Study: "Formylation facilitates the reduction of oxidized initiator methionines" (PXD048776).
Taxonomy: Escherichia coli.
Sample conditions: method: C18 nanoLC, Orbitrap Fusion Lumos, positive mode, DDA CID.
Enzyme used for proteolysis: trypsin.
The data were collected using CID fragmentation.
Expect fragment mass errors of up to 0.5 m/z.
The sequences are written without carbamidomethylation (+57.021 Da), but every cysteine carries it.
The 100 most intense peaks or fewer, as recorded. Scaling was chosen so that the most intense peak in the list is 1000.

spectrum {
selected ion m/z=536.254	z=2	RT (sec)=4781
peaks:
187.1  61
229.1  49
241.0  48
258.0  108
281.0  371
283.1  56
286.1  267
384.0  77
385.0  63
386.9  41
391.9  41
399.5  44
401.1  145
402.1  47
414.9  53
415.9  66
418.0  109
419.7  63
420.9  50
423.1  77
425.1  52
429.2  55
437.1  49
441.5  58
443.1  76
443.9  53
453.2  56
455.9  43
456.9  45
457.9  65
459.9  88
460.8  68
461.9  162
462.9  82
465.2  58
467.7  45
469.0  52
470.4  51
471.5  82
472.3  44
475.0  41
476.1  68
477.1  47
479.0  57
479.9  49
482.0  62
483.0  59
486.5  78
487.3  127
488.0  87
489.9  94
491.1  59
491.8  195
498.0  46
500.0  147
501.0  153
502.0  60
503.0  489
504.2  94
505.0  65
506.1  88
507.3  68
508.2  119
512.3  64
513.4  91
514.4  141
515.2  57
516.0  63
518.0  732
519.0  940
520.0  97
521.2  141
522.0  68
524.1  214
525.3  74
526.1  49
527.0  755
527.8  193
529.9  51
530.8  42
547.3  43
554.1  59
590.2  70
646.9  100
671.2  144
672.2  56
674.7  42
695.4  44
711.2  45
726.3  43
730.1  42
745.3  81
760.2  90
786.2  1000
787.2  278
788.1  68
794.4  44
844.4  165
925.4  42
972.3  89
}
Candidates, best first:
#1 VWDFVM[+15.9949]MK (70%)
#2 VWDFVMM[+15.9949]K (25%)
Source protein: D-alanyl-D-alanine carboxypeptidase DacC (dacC, P08506); Species: Escherichia coli; Precursor neutral mass: 1070.493 Da
Matched peaks (top candidate): y3 425.1 | y4 524.1 | y5 671.2 | y6 786.2 | y7 972.3 | b2 286.1 | b3 401.1 | b6 794.4 | b7 925.4 | a2 258.0 | precursor-H2O(2+) 527.0 | b3 M+1 402.1 | y5 M+1 672.2 | y6 M+1 787.2